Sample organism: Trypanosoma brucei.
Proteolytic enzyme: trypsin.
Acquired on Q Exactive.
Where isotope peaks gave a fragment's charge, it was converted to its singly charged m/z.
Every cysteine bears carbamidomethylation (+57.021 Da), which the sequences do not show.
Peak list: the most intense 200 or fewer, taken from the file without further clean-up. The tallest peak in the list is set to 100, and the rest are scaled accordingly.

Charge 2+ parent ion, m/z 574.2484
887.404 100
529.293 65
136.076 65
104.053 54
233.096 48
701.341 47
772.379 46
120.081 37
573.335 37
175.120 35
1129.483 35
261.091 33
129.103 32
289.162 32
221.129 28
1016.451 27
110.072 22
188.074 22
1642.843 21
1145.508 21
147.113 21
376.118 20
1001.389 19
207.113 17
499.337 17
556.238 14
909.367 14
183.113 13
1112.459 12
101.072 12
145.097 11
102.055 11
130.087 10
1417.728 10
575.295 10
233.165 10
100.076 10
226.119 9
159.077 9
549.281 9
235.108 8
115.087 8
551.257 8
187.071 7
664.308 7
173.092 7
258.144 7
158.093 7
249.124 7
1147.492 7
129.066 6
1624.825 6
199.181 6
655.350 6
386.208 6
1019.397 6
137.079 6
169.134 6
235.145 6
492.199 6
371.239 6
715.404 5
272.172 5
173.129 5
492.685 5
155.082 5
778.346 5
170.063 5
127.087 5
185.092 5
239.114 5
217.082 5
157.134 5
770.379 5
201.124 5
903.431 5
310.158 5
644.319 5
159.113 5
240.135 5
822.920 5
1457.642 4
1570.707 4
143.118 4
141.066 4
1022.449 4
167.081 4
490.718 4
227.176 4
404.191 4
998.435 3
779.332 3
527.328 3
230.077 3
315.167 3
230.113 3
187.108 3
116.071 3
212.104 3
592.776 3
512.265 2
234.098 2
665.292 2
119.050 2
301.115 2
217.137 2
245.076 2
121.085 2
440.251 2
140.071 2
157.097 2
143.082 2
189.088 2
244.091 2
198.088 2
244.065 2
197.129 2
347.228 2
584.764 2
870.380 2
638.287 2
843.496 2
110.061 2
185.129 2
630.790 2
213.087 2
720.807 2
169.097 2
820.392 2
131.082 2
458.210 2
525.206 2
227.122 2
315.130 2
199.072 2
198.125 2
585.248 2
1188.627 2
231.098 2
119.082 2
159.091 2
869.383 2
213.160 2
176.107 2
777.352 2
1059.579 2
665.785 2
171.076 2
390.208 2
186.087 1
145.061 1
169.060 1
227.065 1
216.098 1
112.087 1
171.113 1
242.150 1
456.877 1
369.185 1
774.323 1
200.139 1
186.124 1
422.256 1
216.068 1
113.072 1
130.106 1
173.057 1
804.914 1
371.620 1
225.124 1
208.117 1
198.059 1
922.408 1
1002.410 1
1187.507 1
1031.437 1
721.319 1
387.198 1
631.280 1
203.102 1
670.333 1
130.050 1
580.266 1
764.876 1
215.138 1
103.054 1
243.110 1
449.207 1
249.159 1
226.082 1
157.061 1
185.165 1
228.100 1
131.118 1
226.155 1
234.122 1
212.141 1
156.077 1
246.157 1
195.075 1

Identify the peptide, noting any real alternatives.
MEDAGDK(+226.08)R (strong, 90%)

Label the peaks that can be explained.
175.120 y1 +R | 529.293 y2 +K(+226.08) | 644.319 y3 +D | 701.341 y4 +G | 772.379 y5 +A | 887.404 y6 +D | 1016.451 y7 +E | 261.091 b2 +ME | 376.118 b3 +D | 158.093 y1-17 | 512.265 y2-17 | 870.380 y6-17 | 998.435 y7-18 | 233.096 a2 | 1147.492 p | 244.091 internal-DAG | 102.055 Imm-E | 104.053 Imm-M | 112.087 Imm-R-17 | 234.098 a2 M+1

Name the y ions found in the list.
y1, y2, y3, y4, y5, y6 and y7.

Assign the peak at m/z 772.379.
You are looking at y5 at m/z 772.379, which corresponds to the last 5 residues (AGDKR), charge 1+.

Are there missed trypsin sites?
Missed cleavages: none.

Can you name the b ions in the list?
b2 and b3.